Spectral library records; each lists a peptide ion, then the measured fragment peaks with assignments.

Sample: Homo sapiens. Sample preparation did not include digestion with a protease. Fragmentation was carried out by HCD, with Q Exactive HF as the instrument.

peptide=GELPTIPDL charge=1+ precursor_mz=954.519
- 70.066; 2661 "Imm-P"
- 86.097; 3313 "Imm-L/I"
- 171.113; 704 "int PT-CO"
- 181.097; 6450 "int PT-H2O"
- 181.106; 574
- 187.072; 1322 "b2"
- 198.124; 1021
- 199.108; 3386 "int PT"
- 211.145; 583 "int LP"
- 213.087; 2515 "int PD"
- 216.134; 2654
- 255.135; 1061
- 266.187; 514
- 284.197; 1456
- 294.182; 8359 "int LPT-H2O"
- 300.156; 6577 "b3"
- 302.174; 1395
- 312.192; 3650 "int LPT"
- 344.182; 10000 "y3"
- 368.218; 1920
- 385.244; 812
- 397.208; 726 "b4"
- 407.265; 511
- 413.240; 2393
- 425.277; 605 "int LPTI"
- 434.241; 1147
- 452.252; 1227
- 457.267; 1266 "y4"
- 462.236; 1440
- 470.261; 728 "a5"
- 480.246; 6060 "b5-H2O"
- 496.279; 555
- 498.256; 5376 "b5"
- 548.311; 682
- 565.336; 2161
- 575.320; 800
- 583.346; 2898 "a6"
- 593.330; 5356 "b6-H2O"
- 611.341; 3384 "b6"
- 655.368; 1544 "y6"
Match confidence: 99%

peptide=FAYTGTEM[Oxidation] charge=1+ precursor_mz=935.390
- 69.034; 1533
- 70.066; 5278
- 81.034; 1813
- 84.045; 1522 "Imm-E-H2O"
- 84.081; 6118
- 85.029; 3247
- 86.097; 6069
- 97.029; 4397
- 103.039; 1670
- 109.029; 1725
- 110.072; 2434
- 120.081; 4055 "Imm-F"
- 127.039; 3723
- 129.102; 7905
- 136.076; 7544 "Imm-Y"
- 138.055; 1736
- 145.050; 2229
- 166.053; 10000 "y1"
- 212.648; 2598
- 212.661; 2125
- 213.087; 2271
- 219.113; 5127 "b2"
- 231.098; 2500 "y2-CH4SO"
- 242.114; 1813
- 265.118; 3523 "int YT"
- 270.109; 2084
- 277.085; 8330 "y2-H2O"
- 295.096; 5239 "y2"
- 371.156; 3884
- 382.177; 3333 "b3"
- 389.166; 2141 "y4-CH4SO"
- 396.143; 2476 "y3"
- 405.177; 1584
- 417.144; 2432
- 435.155; 8677 "y4-H2O"
- 453.164; 2076 "y4"
- 483.225; 1536 "b4"
- 536.202; 3030 "y5-H2O"
- 554.213; 4124 "y5"
- 623.280; 1703 "b6-H2O"
Match confidence: 99%